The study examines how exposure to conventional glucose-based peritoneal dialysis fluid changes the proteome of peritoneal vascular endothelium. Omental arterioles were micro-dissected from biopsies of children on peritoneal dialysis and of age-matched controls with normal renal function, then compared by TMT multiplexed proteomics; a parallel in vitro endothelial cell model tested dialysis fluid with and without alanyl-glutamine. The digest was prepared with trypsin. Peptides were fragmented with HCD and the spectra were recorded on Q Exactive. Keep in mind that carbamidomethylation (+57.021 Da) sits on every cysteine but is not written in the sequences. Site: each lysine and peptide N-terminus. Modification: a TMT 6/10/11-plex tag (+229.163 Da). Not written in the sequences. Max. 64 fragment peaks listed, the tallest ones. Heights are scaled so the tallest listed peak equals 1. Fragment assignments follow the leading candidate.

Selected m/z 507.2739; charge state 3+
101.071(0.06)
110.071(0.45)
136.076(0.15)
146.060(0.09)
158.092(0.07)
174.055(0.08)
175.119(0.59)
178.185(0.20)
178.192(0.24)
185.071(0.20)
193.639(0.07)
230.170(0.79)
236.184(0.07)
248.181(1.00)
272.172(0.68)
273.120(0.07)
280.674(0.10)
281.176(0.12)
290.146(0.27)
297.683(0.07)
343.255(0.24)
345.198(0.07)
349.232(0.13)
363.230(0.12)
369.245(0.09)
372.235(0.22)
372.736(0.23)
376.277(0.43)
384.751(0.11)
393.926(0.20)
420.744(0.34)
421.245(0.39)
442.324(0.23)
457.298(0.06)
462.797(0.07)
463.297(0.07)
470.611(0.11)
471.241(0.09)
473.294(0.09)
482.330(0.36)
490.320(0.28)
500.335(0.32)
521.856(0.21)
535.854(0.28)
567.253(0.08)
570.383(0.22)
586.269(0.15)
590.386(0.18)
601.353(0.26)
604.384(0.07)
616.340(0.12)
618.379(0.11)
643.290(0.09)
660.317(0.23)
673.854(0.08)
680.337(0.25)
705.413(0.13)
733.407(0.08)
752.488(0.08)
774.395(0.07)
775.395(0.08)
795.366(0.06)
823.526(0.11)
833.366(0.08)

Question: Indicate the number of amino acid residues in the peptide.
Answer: Peptide length = 10 residues.

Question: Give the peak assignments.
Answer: y1 (175.119), y2 (290.146), y4 (567.253), y5 (680.337), y6 (795.366), b1(2+) (193.639), b4(2+) (363.230), b5(2+) (420.744), y1-NH3 (158.092), y2-NH3 (273.120), b2-NH3 (482.330), immonium Y (136.076), cleaved tag (230.170)

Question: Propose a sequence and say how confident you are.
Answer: RLPEN[Deamidated]LYNDR 99%

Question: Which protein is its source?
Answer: Cytochrome b-c1 complex subunit 7 (UQCRB, P14927), residues 50 to 59.